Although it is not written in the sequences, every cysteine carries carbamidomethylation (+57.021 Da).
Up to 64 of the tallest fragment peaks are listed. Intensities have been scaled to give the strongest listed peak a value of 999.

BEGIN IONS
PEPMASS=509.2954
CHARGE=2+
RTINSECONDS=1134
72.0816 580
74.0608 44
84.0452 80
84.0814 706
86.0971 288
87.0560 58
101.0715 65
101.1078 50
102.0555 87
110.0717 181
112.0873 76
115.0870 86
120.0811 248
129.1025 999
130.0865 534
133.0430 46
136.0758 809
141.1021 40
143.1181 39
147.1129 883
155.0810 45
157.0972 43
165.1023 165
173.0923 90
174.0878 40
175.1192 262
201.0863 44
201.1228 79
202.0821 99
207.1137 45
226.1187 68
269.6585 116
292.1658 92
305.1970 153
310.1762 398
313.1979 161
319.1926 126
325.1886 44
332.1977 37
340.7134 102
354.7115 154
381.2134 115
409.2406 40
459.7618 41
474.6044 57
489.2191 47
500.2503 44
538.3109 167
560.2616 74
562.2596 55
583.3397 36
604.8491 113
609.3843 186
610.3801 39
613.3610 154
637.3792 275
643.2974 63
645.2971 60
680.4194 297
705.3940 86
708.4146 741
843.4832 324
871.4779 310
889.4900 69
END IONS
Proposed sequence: VGRPQVAYK, 0.99
Mods: none | Elemental formula: C46H76N14O12 | Monoisotopic mass: 1016.5767 Da | Matched intensity: 73% | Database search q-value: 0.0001
Assigned peaks:
immonium V	72.0816
immonium Q-NH3	84.0452
immonium K-NH3	84.0814
immonium Q	101.0715
immonium K	101.1078
immonium R-NH3	112.0873
a2	129.1025
y1-NH3	130.0865
immonium Y	136.0758
y1	147.1129
b2	157.0972
int. PQ	226.1187
b5++	269.6585
y2-H2O	292.1658
y2	310.1762
b3	313.1979
b6++	319.1926
int. PQV	325.1886
b7++	354.7115
y3	381.2134
y8++	459.7618
b5	538.3109
a6	609.3843
b6	637.3792
a7	680.4194
y6	705.3940
b7	708.4146
a8	843.4832
b8	871.4779

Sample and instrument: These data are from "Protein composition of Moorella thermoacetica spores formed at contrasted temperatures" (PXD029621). Source organism: Moorella thermoacetica ATCC 39073. Protein cleavage by trypsin. MS instrument: Exactive Plus | fragmentation: HCD.